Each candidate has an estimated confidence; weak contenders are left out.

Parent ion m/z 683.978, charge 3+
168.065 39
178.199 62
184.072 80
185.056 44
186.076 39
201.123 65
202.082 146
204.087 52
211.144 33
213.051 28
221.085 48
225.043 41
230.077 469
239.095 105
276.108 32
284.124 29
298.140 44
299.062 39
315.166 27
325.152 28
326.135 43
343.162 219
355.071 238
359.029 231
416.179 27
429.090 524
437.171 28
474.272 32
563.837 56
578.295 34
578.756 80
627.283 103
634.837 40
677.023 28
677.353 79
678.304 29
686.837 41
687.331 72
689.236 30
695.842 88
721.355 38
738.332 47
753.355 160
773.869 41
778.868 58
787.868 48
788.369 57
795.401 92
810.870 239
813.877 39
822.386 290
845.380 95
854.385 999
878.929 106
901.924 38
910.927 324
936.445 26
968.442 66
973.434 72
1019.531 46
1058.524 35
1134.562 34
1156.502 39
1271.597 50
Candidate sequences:
1. NDISDDQQDIQRGKGM(+15.99)VD - 0.99
Modifications: oxidation on M16
Calculated monoisotopic mass: 2048.9069 Da
Intensity explained: 58%
Backbone bonds with an ion: 9 of 17
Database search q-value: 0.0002
Residues whose order the peaks leave open: I10-K14, G15-D18
Ions assigned: 201.123 is int(IS), 202.082 is a2, 213.051 is b2-NH3, 230.077 is b2, 315.166 is a3, 325.152 is b3-H2O, 326.135 is b3-NH3, 343.162 is b3, 437.171 is y4, 678.304 is precursor-NH3+++, 686.837 is y12-H2O++, 687.331 is y12-NH3++, 695.842 is y12++, 721.355 is y13-CH4SO++, 753.355 is y13++, 778.868 is y14-CH4SO++, 810.870 is y14++, 822.386 is y15-CH4SO++, 845.380 is y15-H2O++, 854.385 is y15++, 878.929 is y16-CH4SO++, 901.924 is y16-H2O++, 910.927 is y16++, 936.445 is y17-CH4SO++, 968.442 is y17++, 1019.531 is y9, 1134.562 is y10

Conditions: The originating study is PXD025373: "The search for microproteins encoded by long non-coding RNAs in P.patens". The sample analysed here came from Physcomitrium patens. Peptidomic mass spectrometry of the moss Physcomitrella patens was used to validate translation of small open reading frames predicted in long non-coding RNAs. Endogenous peptide extraction as described previously; LC-MS/MS on a Q Exactive HF. The sample: material: gametophore; extract: endogenous peptides. These peptides were analyzed without prior protease digestion. Recorded with HCD fragmentation (instrument: Q Exactive HF).